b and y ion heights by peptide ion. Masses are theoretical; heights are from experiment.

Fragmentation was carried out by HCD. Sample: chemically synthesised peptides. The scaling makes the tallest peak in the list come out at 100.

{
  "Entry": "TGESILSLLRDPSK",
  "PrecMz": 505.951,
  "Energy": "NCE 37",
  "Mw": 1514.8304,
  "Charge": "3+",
  "mz": [147.113, 159.076, 234.145, 288.119, 331.198, 358.208, 375.151, 414.751, 446.225, 458.267, 488.235, 514.809, 571.351, 602.326, 614.867, 679.388, 688.351, 707.899, 715.410, 828.494, 914.519, 915.526, 1028.610, 1141.694, 1228.726],
  "intensity": [25, 80, 30, 13, 100, 1, 5, 3, 4, 11, 1, 18, 4, 12, 7, 3, 1, 4, 22, 17, 1, 60, 44, 2, 2],
  "ann": ["y1", "b2", "y2", "b3", "y3", "y6^2+", "b4", "y7^2+", "y4", "y8^2+", "b5", "y9^2+", "y10^2+", "y5", "y11^2+", "y12^2+", "b7", "y13^2+", "y6", "y7", "b9", "y8", "y9", "y10", "y11"]
}

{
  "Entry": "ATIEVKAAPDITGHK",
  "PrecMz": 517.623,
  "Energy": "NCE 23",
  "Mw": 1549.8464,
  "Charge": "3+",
  "mz": [147.113, 173.092, 221.624, 278.166, 284.172, 286.176, 321.695, 341.193, 357.213, 384.206, 392.732, 415.219, 419.725, 441.258, 442.241, 455.243, 498.772, 514.287, 519.291, 555.325, 568.825, 605.838, 633.346, 634.348, 642.382, 670.352, 689.888, 702.878, 713.419, 740.412, 767.405, 784.456, 838.442, 909.479, 996.536, 1037.574, 1109.620, 1267.689],
  "intensity": [3, 47, 1, 10, 1, 2, 1, 5, 3, 57, 6, 7, 4, 1, 14, 2, 3, 4, 15, 7, 32, 1, 63, 9, 1, 5, 100, 2, 4, 8, 13, 13, 2, 3, 5, 1, 1, 1],
  "ann": ["y1", "b2", "y4^2+", "y5^2+", "y2", "b3", "b6^2+", "y3", "b7^2+", "y7^2+", "b8^2+", "b4", "y8^2+", "b9^2+", "y4", "y9^2+", "b10^2+", "b5", "y10^2+", "y5", "y11^2+", "b12^2+", "y12^2+", "b13^2+", "b6", "y6", "y13^2+", "b14^2+", "b7", "y14^2+", "y7", "b8", "y8", "y9", "b10", "y10", "b11", "b13"]
}

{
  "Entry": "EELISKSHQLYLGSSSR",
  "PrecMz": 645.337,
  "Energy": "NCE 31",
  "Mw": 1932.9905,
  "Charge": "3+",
  "mz": [175.119, 259.092, 372.177, 436.215, 493.237, 574.296, 606.321, 617.812, 725.376, 769.384, 781.918, 838.460, 882.468, 1010.527],
  "intensity": [19, 56, 37, 13, 84, 30, 73, 17, 100, 87, 75, 46, 59, 21],
  "ann": ["y1", "b2", "b3", "y4", "y5", "y10^2+", "y6", "y11^2+", "y13^2+", "y7", "y14^2+", "y15^2+", "y8", "y9"]
}

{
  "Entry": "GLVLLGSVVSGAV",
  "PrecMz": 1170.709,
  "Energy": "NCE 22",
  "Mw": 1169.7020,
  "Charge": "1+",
  "mz": [270.181, 333.177, 383.265, 432.245, 496.349, 531.314, 553.371, 618.346, 640.403, 675.367, 739.471, 788.451, 838.540, 901.535, 925.572, 982.593, 1000.604, 1053.630],
  "intensity": [3, 2, 11, 3, 19, 5, 13, 7, 23, 19, 64, 16, 100, 12, 54, 24, 2, 100],
  "ann": ["b3", "y4", "b4", "y5", "b5", "y6", "b6", "y7", "b7", "y8", "b8", "y9", "b9", "y10", "b10", "b11", "y11", "b12"]
}

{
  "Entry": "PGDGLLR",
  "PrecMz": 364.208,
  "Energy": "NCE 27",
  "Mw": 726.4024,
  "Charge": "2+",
  "mz": [155.081, 175.119, 270.108, 288.203, 327.130, 401.287, 440.214, 458.309, 553.298, 573.336, 630.357],
  "intensity": [8, 7, 5, 3, 1, 2, 1, 28, 1, 22, 100],
  "ann": ["b2", "y1", "b3", "y2", "b4", "y3", "b5", "y4", "b6", "y5", "y6"]
}

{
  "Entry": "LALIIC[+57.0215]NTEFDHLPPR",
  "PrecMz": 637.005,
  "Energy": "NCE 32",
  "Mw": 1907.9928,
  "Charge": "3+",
  "mz": [175.119, 185.128, 272.172, 298.213, 310.187, 369.224, 411.297, 441.235, 482.309, 505.756, 556.280, 613.302, 619.367, 693.317, 734.394, 749.859, 806.401, 862.943, 881.463, 898.462, 1010.505, 1028.544, 1111.553, 1225.596, 1385.627, 1498.711],
  "intensity": [9, 52, 9, 44, 1, 100, 9, 2, 12, 1, 4, 10, 15, 40, 8, 37, 9, 4, 14, 1, 8, 1, 10, 14, 9, 2],
  "ann": ["y1", "b2", "y2", "b3", "y5^2+", "y3", "b4", "y7^2+", "y4", "y8^2+", "y9^2+", "y10^2+", "y5", "y11^2+", "y6", "y12^2+", "y13^2+", "y14^2+", "y7", "y15^2+", "y8", "b9", "y9", "y10", "y11", "y12"]
}